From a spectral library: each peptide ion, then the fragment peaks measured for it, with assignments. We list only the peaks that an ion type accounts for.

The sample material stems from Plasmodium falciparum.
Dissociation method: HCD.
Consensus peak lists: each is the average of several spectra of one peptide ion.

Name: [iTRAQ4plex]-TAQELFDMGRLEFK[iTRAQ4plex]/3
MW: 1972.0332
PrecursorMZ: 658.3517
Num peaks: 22
145.108 19 cleaved tag
218.162 9 a1
246.158 12 b1
291.215 46 y1
438.284 31 y2
445.254 13 b3
512.791 100 y7^2
549.316 8 y3-H2O
567.327 8 y3
574.296 27 b4
643.839 11 y9^2
652.350 12 precursor-H2O^3
652.685 17 precursor-H2O^3 iso1
680.411 10 y4
687.381 15 b5
700.380 17 y10^2
764.903 10 y11^2
765.404 10 y11^2 iso1
820.419 9 y12-NH3^2
828.932 8 y12^2
876.510 7 y6-NH3
949.476 16 b7
Confidence: secure

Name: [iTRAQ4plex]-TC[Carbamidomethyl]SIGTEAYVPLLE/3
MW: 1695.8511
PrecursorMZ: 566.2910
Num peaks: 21
102.055 29 Imm-E
130.050 28 y1-H2O
136.076 100 Imm-Y
145.109 17 cleaved tag
148.061 64 y1
183.150 48 PL-CO internal
211.145 49 PL internal
261.146 37 y2
324.230 15 PLL internal
471.284 19 y4
475.212 17 b3-H2O
493.223 27 b3
578.305 11 a4
588.295 16 b4-H2O
606.308 23 b4
663.328 21 b5
746.367 19 b6-H2O
893.419 22 b7
946.447 15 b8-H2O
964.458 40 b8
1127.522 12 b9
Confidence: secure

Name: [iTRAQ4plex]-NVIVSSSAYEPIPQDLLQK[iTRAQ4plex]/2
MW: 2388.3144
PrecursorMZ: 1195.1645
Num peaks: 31
136.076 9 Imm-Y
145.109 15 cleaved tag
226.120 7 PQ internal
259.153 33 b1
291.216 34 y1
330.227 18 a2
341.147 18 PQD internal
358.222 95 b2
401.265 10 y2-H2O
402.248 17 y2-NH3
419.275 22 y2
443.312 22 a3
454.232 13 IPQD internal
471.306 100 b3
532.359 23 y3
542.381 5 a4
567.316 8 PQDLL internal
570.375 54 b4
639.397 15 b5-H2O
645.444 31 y4
657.408 11 b5
695.375 7 PQDLLQ internal
726.430 11 b6-H2O
744.441 5 b6
760.474 12 y5
813.462 15 b7-H2O
884.500 21 b8-H2O
902.510 5 b8
985.584 92 y7
1065.574 5 b9
1306.752 4 y10-H2O
Confidence: secure